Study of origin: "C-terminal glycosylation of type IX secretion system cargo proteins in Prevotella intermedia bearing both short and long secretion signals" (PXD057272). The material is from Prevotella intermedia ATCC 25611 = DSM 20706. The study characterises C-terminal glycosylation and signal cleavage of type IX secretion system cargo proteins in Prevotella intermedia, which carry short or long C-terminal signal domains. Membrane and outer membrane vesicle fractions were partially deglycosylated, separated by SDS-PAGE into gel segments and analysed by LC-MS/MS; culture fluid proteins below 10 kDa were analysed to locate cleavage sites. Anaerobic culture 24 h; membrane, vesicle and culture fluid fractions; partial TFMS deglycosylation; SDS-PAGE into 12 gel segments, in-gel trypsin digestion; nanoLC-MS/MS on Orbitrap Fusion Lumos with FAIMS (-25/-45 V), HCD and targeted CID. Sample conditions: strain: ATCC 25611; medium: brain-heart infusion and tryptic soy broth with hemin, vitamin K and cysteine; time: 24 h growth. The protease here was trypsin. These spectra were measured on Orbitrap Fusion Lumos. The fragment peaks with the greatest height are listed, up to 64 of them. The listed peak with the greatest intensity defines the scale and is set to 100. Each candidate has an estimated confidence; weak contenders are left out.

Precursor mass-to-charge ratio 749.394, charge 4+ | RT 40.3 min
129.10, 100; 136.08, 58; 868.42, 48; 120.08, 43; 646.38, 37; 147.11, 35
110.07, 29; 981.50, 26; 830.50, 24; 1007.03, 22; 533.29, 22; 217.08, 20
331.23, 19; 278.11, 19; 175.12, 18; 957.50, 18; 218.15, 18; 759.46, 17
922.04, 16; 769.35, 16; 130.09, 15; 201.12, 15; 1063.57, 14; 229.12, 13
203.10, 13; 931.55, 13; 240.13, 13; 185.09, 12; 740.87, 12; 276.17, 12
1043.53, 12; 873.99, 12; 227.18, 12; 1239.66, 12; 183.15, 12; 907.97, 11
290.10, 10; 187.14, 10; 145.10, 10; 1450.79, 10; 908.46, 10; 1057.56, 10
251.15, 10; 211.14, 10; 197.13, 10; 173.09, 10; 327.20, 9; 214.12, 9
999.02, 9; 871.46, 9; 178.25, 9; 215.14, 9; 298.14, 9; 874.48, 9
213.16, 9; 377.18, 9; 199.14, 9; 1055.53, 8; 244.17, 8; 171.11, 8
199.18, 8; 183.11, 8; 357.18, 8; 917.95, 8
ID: TDFKYNVIVVNNHSSDKTTAILSDIAK picked at isotope +1 (strong)
Mods: none | Molecular formula: C132H213N35O44 | Monoisotopic mass: 2992.5506 Da | Backbone bonds with an ion: 14 of 26 | Residues whose order the peaks leave open: T1-D2, F3-N6, N11-T18, S23-D24
Marked peaks: 147.11 y(1)+; 218.15 y(2)+; 331.23 y(3)+; 533.29 y(5)+; 646.38 y(6)+; 759.46 y(7)+; 830.50 y(8)+; 931.55 y(9)+; 907.97 y(17)++; 957.50 y(18)++; 1007.03 y(19)++; 1063.57 y(20)++; 217.08 b(2)+; 769.35 b(6)+; 868.42 b(7)+; 981.50 b(8)+; 129.10 y(1)-H2O+; 130.09 y(1)-NH3+; 201.12 y(2)-NH3+; 145.10 internal TA-CO; 173.09 internal TA; 185.09 internal TT-H2O; 199.14 internal VV; 199.18 internal IL-CO; 203.10 internal TT; 213.16 internal VI; 214.12 internal NV; 227.18 internal IL; 229.12 internal DI; 276.17 internal FK; 278.11 internal YN; 290.10 internal SSD; 327.20 internal NVI; 377.18 internal YNV; 110.07 H immonium; 120.08 F immonium; 136.08 Y immonium